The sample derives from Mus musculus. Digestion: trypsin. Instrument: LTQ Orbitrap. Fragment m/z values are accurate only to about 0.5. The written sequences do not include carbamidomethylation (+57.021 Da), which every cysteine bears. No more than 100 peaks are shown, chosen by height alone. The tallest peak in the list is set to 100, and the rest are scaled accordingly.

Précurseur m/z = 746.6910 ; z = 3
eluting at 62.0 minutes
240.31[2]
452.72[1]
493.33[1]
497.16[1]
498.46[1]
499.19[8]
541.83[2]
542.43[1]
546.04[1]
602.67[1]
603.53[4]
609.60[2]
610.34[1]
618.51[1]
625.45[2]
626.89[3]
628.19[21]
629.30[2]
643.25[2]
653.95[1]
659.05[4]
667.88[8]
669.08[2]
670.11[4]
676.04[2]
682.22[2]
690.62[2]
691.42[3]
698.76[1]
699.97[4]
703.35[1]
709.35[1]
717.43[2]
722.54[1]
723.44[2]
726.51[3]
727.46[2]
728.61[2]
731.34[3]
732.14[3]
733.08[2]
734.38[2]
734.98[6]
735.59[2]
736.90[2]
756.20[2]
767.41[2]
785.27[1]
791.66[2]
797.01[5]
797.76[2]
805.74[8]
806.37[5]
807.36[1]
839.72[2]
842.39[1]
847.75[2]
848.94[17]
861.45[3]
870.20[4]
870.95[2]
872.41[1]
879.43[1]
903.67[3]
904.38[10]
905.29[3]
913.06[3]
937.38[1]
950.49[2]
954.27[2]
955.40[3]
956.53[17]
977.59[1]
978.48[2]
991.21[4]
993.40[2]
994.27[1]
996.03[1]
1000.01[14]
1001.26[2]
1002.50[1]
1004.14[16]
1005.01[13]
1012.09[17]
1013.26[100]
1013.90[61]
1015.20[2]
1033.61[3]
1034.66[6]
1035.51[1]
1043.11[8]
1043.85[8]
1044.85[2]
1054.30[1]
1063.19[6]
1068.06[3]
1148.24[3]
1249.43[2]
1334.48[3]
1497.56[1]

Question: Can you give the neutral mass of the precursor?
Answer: 2237.051 Da, obtained as 3 × (m/z − 1.00728).

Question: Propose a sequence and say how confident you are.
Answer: LVNSQYHFTDEYLECVSK[+6.0201] (prob. 99%)

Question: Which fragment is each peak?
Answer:
m/z 499.19: y(4)
m/z 628.19: y(5) +E
m/z 904.38: y(7) +YL
m/z 1033.61: y(8) +E
m/z 767.41: y(12)++
m/z 848.94: y(13)++ +Y
m/z 913.06: y(14)++ +Q
m/z 956.53: y(15)++ +S
m/z 1013.26: y(16)++ +N
m/z 1063.19: y(17)++ +V
m/z 1334.48: b(11)
m/z 667.88: b(11)++
m/z 805.74: b(13)++ +YL
m/z 950.49: b(15)++ +EC
m/z 1000.01: b(16)++ +V
m/z 1043.85: b(17)++ +S
m/z 861.45: b(14)-H2O++
m/z 629.30: y(5) iso1
m/z 905.29: y(7) iso1

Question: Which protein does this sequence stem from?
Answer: Glypican-4 (Gpc4, P51655), residues 175 to 192.